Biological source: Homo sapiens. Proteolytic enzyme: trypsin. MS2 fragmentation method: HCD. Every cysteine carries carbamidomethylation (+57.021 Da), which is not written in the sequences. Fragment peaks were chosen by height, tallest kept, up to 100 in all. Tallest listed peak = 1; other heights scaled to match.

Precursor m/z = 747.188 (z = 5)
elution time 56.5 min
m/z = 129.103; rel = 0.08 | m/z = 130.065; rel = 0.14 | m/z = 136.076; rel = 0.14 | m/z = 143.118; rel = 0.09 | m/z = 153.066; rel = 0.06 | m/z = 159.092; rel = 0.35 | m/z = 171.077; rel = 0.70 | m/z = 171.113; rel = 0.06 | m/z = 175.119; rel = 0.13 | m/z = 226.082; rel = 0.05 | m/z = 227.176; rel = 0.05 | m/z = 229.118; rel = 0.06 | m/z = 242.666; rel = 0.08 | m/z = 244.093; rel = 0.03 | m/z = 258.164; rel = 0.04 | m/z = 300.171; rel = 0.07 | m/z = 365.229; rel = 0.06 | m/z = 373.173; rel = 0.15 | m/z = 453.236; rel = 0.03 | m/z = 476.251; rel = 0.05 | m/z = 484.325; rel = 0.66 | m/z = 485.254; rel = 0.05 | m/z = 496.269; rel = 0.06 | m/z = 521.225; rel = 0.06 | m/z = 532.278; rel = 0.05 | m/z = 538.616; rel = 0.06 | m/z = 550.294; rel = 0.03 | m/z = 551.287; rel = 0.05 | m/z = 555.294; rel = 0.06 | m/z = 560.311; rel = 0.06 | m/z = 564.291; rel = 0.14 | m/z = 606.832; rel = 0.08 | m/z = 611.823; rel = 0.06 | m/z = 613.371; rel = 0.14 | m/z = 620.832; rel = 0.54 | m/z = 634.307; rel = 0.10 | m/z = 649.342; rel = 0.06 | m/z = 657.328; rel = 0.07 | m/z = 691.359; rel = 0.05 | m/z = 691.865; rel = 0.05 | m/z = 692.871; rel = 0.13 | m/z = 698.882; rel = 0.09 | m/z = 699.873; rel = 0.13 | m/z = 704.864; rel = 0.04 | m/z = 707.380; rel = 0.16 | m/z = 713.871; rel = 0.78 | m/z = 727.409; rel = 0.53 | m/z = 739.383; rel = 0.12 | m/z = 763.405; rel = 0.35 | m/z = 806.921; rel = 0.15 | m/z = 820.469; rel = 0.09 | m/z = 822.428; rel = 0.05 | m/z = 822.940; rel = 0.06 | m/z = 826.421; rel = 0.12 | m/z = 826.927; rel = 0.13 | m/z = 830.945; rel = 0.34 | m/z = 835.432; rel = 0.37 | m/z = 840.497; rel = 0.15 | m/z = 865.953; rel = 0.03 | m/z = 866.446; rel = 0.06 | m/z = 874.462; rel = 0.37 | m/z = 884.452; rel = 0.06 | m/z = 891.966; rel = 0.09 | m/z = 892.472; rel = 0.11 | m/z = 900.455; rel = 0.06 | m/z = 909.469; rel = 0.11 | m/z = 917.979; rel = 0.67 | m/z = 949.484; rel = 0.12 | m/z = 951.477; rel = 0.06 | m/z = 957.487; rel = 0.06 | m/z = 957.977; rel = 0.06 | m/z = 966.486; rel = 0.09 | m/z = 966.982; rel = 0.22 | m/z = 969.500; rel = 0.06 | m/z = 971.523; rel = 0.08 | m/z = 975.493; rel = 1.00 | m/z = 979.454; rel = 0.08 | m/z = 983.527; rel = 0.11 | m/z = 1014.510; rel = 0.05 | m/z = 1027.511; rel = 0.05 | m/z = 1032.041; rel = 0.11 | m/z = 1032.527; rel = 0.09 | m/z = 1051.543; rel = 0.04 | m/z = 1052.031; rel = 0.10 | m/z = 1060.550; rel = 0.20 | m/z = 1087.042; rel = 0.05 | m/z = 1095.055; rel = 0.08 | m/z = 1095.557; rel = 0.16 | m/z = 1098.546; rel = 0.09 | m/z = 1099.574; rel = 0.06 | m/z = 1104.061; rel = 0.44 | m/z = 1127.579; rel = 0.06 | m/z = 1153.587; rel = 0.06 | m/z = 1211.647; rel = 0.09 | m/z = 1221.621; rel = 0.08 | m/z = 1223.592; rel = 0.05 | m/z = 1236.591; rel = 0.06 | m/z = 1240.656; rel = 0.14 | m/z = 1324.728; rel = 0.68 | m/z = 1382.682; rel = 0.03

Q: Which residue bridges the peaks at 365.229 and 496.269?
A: A gap of 131.040 fits methionine (M), residue mass 131.040.

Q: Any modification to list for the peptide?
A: No modifications to list.

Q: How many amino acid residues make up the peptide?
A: It has 32 residues.

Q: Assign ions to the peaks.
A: 136.076 imm(Y); 143.118 int(GL-CO); 159.092 imm(W); 171.113 int(GL); 175.119 y1; 226.082 int(NE-H2O); 229.118 int(LD); 242.666 y4++; 244.093 int(NE); 300.171 int(LW); 365.229 b3; 373.173 int(SGLD); 476.251 b12+++; 484.325 y4; 485.254 b8++; 496.269 b4; 550.294 y9++; 564.291 b10++; 611.823 b11-H2O++; 613.371 y5; 620.832 b11++; 692.871 y11++; 704.864 b12-H2O++; 713.871 b12++; 727.409 y6; 739.383 b6; 763.405 b13++; 806.921 b14++; 822.428 y13-NH3++; 826.421 b15-H2O++; 826.927 b15-NH3++; 830.945 y13++; 835.432 b15++; 840.497 y7; 865.953 y14-NH3++; 874.462 y14++; 891.966 b16++; 892.472 b16++ isotope; 909.469 y15-NH3++; 917.979 y15++; 949.484 b17++; 966.486 y16-H2O++; 966.982 y16-NH3++; 969.500 b8; 971.523 y8; 975.493 y16++; 1027.511 b19-H2O++; 1032.041 y17++; 1051.543 y18-H2O++; 1052.031 y18-NH3++; 1060.550 y18++; 1095.055 y19-H2O++; 1095.557 y19-NH3++; 1099.574 a10; 1104.061 y19++; 1127.579 b10; 1153.587 y20++; 1240.656 b11

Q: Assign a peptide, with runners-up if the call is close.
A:
1) KVHMKDVMSALWVSGLDSSYLREQMLNEPLVR [99%]

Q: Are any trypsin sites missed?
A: Yes; the enzyme missed 3, after K1, K5 and R22.